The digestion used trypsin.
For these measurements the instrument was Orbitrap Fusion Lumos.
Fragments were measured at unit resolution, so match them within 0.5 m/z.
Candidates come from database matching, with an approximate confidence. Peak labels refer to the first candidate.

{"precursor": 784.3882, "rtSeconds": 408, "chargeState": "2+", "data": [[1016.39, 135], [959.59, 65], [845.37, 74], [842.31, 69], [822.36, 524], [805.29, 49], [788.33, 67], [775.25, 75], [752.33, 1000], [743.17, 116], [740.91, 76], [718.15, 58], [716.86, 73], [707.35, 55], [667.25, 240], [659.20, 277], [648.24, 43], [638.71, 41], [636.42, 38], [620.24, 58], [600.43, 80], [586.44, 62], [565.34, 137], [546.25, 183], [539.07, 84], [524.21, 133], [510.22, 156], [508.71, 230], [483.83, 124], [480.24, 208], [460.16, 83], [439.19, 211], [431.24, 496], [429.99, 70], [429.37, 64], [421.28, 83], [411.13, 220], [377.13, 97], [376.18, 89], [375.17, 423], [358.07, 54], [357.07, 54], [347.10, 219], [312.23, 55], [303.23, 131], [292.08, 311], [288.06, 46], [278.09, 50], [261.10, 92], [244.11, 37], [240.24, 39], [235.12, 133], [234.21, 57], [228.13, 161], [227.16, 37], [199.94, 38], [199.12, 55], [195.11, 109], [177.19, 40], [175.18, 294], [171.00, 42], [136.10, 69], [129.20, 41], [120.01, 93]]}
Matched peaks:
mz,ion
175.18,y1
303.23,y2
431.24,y3
546.25,y4
659.20,y5
822.36,y6
959.59,y7
480.24,y7^2
1016.39,y8
508.71,y8^2
565.34,y9^2
667.25,y11^2
740.91,y12^2
235.12,b2
292.08,b3
439.19,b4
421.28,b4-18
411.13,a4
524.21,a5
120.01,imm F
136.10,imm Y
First choice: SM(ox)GFIGHYLDQKR - 0.99
Modified residues: oxidation on M2 | Chemical formula: C69H106N20O20S | Measured neutral mass: 1566.762 Da